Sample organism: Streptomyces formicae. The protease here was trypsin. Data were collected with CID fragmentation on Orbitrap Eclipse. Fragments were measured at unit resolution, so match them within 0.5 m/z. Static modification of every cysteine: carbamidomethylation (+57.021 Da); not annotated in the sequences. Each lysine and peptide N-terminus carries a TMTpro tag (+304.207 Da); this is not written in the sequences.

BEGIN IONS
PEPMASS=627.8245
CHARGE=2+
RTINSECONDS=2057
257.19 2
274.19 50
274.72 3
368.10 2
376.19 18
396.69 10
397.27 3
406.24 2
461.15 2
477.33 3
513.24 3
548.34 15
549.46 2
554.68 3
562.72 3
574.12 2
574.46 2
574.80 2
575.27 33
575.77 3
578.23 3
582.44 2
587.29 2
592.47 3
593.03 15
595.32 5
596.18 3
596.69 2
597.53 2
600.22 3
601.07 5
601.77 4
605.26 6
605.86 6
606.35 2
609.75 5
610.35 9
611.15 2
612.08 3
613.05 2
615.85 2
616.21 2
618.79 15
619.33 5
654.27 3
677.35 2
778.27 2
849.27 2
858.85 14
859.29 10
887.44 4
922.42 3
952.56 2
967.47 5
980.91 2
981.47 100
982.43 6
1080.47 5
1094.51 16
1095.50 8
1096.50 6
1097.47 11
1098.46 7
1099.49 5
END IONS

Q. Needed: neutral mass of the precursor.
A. The m/z less the proton mass (1.00728), all multiplied by 2, is 1253.634 Da.

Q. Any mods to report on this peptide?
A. No modifications to list.

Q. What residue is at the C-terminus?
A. R, that is, arginine.

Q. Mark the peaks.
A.
- y2, 274.19
- y7, 778.27
- b1, 406.24
- b2, 477.33
- b3, 548.34
- b7, 981.47
- b8, 1080.47
- y2-NH3, 257.19
- precursor-H2O^2, 618.79
- b3 isotope, 549.46
- b7 isotope, 982.43

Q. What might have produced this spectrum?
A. {"TAASCADVR": "95%"}

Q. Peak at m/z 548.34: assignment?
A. The ion b3 accounts for m/z 548.34: the first 3 residues (TAA), charge 1+.

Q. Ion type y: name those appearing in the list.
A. y2 and y7.